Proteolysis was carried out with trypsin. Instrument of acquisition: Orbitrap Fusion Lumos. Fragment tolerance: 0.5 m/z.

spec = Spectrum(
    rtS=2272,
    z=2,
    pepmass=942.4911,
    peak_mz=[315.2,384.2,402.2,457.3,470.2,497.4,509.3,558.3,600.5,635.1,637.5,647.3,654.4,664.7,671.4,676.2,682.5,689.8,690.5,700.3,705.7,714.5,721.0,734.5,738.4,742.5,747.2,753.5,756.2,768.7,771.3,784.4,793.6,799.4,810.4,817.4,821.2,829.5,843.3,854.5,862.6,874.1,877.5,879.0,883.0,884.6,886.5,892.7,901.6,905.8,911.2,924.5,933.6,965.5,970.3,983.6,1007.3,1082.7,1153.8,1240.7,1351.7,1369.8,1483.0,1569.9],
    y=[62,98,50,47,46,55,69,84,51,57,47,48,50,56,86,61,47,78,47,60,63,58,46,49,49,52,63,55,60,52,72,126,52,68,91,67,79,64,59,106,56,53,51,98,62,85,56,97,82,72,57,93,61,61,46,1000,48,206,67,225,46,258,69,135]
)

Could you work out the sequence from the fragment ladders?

The precursor, m/z 942.4911 with charge state 2+, has neutral mass 1882.968 Da.

y series (read from the C-terminus; start 19.018, water plus a proton):
y? 457.3: +438.3 = a stretch of undetermined residues
y? 558.3: +101.0 = T
y? 671.4: +113.1 = L/I
y? 742.5: +71.1 = A
y? 829.5: +87.0 = S
y? 886.5: +57.0 = G
y? 983.6: +97.1 = P
y? 1082.7: +99.1 = V
y? 1153.8: +71.1 = A
y? 1240.7: +86.9 = S
y? 1369.8: +129.1 = E
y? 1483.0: +113.2 = L/I
y? 1569.9: +86.9 = S
Remaining mass between the last y ion and MH+: 314.1 = a gap, perhaps K/Q + W

b series | from N-terminus | start H+ (1.007):
b? 315.2: +314.2 = a gap, perhaps K/Q + W
b? 402.2: +87.0 = S
b? 901.6: +499.4 = a stretch of undetermined residues

These steps get as far as {314.2}SLESAVPGSALT{438.3}, leaving the gaps open. Read L as L or I.

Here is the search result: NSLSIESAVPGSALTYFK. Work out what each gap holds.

314.2 Da is NSL, whose residues add up to 314.159.
438.3 Da is YFK, whose residues add up to 438.227.
Peptide mass: 1882.968 Da (calculated).

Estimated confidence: near certain
Interpreted peaks: 315.2 -> b3, 384.2 -> b4-H2O, 402.2 -> b4, 457.3 -> y3, 497.4 -> b5-H2O, 558.3 -> y4, 654.4 -> y5-NH3, 671.4 -> y5, 714.5 -> b7-NH3, 742.5 -> y6, 784.4 -> b8-H2O, 829.5 -> y7, 884.6 -> b9-NH3, 886.5 -> y8, 901.6 -> b9, 933.6 -> precursor-H2O^2, 983.6 -> y9, 1082.7 -> y10, 1153.8 -> y11, 1240.7 -> y12, 1351.7 -> y13-H2O, 1369.8 -> y13, 1483.0 -> y14, 1569.9 -> y15